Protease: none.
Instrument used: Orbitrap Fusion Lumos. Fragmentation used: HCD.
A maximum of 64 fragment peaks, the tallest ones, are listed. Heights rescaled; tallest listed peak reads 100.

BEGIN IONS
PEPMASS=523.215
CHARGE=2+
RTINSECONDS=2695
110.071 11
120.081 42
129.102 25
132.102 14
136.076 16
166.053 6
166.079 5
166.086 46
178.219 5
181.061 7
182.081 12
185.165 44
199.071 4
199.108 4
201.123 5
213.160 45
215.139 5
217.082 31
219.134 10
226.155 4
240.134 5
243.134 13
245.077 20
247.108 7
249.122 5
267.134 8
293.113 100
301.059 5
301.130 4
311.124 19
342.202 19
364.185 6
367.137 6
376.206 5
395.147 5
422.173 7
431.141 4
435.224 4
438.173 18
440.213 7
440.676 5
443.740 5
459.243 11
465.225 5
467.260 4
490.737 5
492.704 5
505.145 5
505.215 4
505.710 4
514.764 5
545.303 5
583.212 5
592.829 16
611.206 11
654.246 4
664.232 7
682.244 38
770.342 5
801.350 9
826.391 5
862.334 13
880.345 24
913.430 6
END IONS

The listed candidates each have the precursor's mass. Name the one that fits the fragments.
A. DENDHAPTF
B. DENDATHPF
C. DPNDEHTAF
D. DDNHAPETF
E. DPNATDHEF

It's A: DENDHAPTF. Matched b and y ions: 10 for A, 5 for B, 3 for C, 4 for D and 3 for E.

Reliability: high, 99%
Fragment annotation: {"H immonium": 110.071, "F immonium": 120.081, "y1": 166.086, "a2": 217.082, "b2": 245.077, "y2-H2O": 249.122, "y2": 267.134, "y3": 364.185, "internal NDH": 367.137, "y4": 435.224, "internal NDHA": 438.173, "b8²⁺": 440.676, "a5": 583.212, "b5": 611.206, "a6": 654.246, "b6-H2O": 664.232, "b6": 682.244, "y7": 801.350, "b8-H2O": 862.334, "b8": 880.345}